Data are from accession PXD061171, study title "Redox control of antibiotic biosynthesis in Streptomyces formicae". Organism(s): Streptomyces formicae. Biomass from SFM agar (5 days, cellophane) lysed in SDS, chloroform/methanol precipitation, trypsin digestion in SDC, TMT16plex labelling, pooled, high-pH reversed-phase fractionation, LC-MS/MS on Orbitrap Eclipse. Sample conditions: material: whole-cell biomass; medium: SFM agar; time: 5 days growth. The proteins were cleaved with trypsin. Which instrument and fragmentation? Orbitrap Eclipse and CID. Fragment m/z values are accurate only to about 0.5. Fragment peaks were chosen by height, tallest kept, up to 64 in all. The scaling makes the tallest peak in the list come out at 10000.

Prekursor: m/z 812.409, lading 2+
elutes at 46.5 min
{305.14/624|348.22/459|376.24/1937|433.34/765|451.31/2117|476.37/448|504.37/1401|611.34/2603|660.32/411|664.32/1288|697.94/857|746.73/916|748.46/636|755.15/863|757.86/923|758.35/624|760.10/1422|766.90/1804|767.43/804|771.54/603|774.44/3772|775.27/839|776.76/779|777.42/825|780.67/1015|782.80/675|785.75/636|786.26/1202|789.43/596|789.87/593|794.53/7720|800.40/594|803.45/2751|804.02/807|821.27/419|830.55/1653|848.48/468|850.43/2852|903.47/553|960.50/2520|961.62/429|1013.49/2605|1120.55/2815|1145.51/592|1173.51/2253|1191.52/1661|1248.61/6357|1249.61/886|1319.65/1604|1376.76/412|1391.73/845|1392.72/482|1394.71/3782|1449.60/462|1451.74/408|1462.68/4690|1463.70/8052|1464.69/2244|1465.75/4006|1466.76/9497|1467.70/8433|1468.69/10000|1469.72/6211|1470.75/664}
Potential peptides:
#1 [TMTpro]-AGAC[Carbamidomethyl]GEYC[Carbamidomethyl]K[TMTpro] (0.99)
Formula: C56[13C]14H112N14[15N]4O21S2
Matched intensity: 31%
Backbone bonds with an ion: 8 of 8
From protein: Dipeptide-binding ABC transporter, periplasmic substrate-binding component (KY5_5211, A0A291QEU3)
Location: 354-362
Measured neutral mass: 1622.803 Da
Order taken from the database: none
Assigned peaks:
{305.14/624 "unassigned"|348.22/459 "a1"|376.24/1937 "b1"|433.34/765 "unassigned"|451.31/2117 "y1"|476.37/448 "a3"|504.37/1401 "b3"|611.34/2603 "y2"|660.32/411 "unassigned"|664.32/1288 "b4"|697.94/857 "unassigned"|746.73/916 "unassigned"|748.46/636 "unassigned"|755.15/863 "unassigned"|757.86/923 "unassigned"|758.35/624 "unassigned"|760.10/1422 "unassigned"|766.90/1804 "unassigned"|767.43/804 "unassigned"|771.54/603 "unassigned"|774.44/3772 "y3"|775.27/839 "y3 iso1"|776.76/779 "unassigned"|777.42/825 "unassigned"|780.67/1015 "unassigned"|782.80/675 "unassigned"|785.75/636 "unassigned"|786.26/1202 "unassigned"|789.43/596 "unassigned"|789.87/593 "unassigned"|794.53/7720 "unassigned"|800.40/594 "unassigned"|803.45/2751 "parent-H2O++"|804.02/807 "unassigned"|821.27/419 "unassigned"|830.55/1653 "unassigned"|848.48/468 "unassigned"|850.43/2852 "b6"|903.47/553 "y4"|960.50/2520 "y5"|961.62/429 "y5 iso1"|1013.49/2605 "b7"|1120.55/2815 "y6"|1145.51/592 "a8"|1173.51/2253 "b8"|1191.52/1661 "y7"|1248.61/6357 "y8"|1249.61/886 "y8 iso1"|1319.65/1604 "unassigned"|1376.76/412 "unassigned"|1391.73/845 "unassigned"|1392.72/482 "unassigned"|1394.71/3782 "unassigned"|1449.60/462 "unassigned"|1451.74/408 "unassigned"|1462.68/4690 "unassigned"|1463.70/8052 "unassigned"|1464.69/2244 "unassigned"|1465.75/4006 "unassigned"|1466.76/9497 "unassigned"|1467.70/8433 "unassigned"|1468.69/10000 "unassigned"|1469.72/6211 "unassigned"|1470.75/664 "unassigned"}